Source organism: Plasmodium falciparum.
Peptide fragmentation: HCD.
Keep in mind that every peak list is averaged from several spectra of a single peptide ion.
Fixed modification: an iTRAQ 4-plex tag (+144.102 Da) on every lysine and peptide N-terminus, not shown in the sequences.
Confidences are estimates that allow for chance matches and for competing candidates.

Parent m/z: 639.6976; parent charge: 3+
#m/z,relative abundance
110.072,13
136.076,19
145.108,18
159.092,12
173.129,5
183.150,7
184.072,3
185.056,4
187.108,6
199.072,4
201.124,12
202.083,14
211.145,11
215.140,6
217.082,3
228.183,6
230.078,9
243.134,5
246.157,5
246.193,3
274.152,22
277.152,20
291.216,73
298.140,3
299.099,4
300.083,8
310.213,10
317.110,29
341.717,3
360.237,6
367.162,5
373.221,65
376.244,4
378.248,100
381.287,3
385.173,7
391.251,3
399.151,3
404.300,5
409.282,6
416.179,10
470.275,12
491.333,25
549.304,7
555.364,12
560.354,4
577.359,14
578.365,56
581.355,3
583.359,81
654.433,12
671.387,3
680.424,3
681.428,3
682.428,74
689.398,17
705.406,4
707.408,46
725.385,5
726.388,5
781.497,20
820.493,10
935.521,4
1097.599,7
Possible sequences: {"EVPLVVSNDIESLSK": "99%"}
Molecular formula: C79[13C]6H145N19[15N]2O28
Share of listed intensity explained: 83%
Peaks accounted for: y1 at 291.216, y2 at 378.248, y3 at 491.333, y4 at 578.365, y5 at 707.408, y6 at 820.493, y7 at 935.521, b1 at 274.152, b2 at 373.221, b3 at 470.275, b4 at 583.359, b5 at 682.428, b6 at 781.497, b9 at 1097.599, y2-H2O at 360.237, y4-H2O at 560.354, y5-H2O at 689.398, a1 at 246.157, a4 at 555.364, a5 at 654.433, internal-SL-CO at 173.129, internal-PL-CO at 183.150, internal-SN-H2O at 184.072, internal-VS at 187.108, internal-ES-H2O at 199.072, internal-SL at 201.124, internal-SN at 202.083, internal-PL at 211.145, internal-IE-CO at 215.140, internal-ES at 217.082, internal-ND at 230.078, internal-IE at 243.134, internal-SND-H2O at 299.099, internal-VPL at 310.213, internal-SND at 317.110, internal-VPLV at 409.282, internal-VSND at 416.179, tag ion at 145.108